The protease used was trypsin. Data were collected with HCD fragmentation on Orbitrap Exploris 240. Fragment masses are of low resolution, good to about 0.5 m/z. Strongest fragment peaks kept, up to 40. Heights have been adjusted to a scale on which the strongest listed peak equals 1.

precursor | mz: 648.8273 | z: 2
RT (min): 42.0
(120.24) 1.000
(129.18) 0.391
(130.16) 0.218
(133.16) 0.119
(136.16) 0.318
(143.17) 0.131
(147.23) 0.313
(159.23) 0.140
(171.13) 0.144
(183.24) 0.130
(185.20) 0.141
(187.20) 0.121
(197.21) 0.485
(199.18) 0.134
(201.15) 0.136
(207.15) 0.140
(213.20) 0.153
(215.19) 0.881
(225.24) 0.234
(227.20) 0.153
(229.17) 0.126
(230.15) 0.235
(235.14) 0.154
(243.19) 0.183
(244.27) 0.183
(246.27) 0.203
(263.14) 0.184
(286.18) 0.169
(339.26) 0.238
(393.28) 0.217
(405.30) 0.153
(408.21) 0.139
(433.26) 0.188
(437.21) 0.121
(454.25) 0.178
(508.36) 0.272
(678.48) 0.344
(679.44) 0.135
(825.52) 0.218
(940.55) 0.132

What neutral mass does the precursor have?
The calculation (m/z − 1.00728) × 2 returns 1295.640 Da.

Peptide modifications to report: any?
No modification to report.

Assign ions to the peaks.
147.23,y1 +K
246.27,y2 +V
393.28,y3 +F
508.36,y4 +D
678.48,y6 +GI
825.52,y7 +F
940.55,y8 +D
243.19,b2 +EL
129.18,y1-H2O
229.17,y2-NH3
225.24,b2-H2O
339.26,b3-H2O
454.25,b4-H2O
215.19,a2
120.24,imm(F)
679.44,y6 M+1

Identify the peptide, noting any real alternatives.
ELNDFGIDFVK - 99%

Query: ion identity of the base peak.
Peak m/z 120.24 -> imm(F): the immonium ion of phenylalanine.

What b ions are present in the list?
b2.